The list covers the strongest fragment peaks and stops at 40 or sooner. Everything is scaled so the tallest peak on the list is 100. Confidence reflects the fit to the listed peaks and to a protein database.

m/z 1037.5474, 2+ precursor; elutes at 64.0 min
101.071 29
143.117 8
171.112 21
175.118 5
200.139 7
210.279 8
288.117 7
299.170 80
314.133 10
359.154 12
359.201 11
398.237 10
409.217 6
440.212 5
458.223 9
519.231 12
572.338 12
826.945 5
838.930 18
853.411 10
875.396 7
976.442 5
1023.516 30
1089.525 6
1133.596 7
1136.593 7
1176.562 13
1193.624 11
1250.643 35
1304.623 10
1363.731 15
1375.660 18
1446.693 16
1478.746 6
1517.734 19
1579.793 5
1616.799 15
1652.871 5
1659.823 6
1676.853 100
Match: GLQVPTDLGGIGLTNTQYAR
Match confidence: 99%
Theoretical neutral mass: 2073.0855 Da
Error: -2.5 ppm
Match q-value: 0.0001
Source protein: Very long-chain specific acyl-CoA dehydrogenase, mitochondrial (LOC116295518, A0A6P8HV19)
Residues: 125-144
Observed mass: 2073.080 Da
Specificity: one end was not made by the enzyme
Order not fixed by the main ion series: G1-L2, G12-L13, T14-Q17, Y18-A19
Peak labels: 175.118: y1 | 409.217: y3 | 853.411: y7 | 1023.516: y9 | 1136.593: y10 | 1193.624: y11 | 1250.643: y12 | 1363.731: y13 | 1478.746: y14 | 1579.793: y15 | 1676.853: y16 | 838.930: y16++ | 171.112: b2 | 299.170: b3 | 398.237: b4 | 1659.823: y16-NH3 | 143.117: a2 | 314.133: internal PTD | 101.071: immonium Q

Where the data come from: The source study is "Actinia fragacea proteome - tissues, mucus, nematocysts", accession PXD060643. Origin (species): Actinia fragacea. Sample conditions: extract: SDT buffer protein extract, trypsin digest. Peptides were generated by digestion with trypsin. The fragmentation method was HCD, and the measurements were made on Q Exactive HF.